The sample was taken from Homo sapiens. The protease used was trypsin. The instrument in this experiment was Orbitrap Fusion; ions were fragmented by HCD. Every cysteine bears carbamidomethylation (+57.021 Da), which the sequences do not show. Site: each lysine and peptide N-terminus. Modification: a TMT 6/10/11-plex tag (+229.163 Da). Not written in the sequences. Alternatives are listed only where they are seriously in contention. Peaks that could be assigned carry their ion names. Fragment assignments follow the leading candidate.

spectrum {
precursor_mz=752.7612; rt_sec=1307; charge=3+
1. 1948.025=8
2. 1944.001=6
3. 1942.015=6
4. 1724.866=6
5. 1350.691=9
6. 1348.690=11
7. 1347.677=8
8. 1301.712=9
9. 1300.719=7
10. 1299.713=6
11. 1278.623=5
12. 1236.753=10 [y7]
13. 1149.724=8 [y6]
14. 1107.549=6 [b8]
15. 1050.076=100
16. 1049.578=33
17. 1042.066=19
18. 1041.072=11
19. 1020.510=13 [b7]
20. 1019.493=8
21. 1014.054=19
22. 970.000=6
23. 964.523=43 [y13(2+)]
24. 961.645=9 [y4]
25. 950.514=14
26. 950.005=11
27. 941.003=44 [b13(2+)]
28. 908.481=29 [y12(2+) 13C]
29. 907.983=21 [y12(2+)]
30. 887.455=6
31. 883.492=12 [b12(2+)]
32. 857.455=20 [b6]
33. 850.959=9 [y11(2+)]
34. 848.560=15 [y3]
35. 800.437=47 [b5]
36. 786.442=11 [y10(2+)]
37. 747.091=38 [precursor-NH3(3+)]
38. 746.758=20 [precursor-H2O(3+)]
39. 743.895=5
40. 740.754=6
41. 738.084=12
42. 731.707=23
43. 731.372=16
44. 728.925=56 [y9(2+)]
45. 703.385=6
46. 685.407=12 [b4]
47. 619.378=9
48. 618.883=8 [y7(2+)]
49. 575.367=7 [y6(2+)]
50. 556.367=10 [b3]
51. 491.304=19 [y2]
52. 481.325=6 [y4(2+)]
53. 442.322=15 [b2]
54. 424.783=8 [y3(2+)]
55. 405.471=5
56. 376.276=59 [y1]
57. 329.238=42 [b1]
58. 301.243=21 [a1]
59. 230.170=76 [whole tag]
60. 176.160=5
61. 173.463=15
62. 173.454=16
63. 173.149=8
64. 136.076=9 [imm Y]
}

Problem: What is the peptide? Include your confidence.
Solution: VLNEDGYSSTIKDK 0.99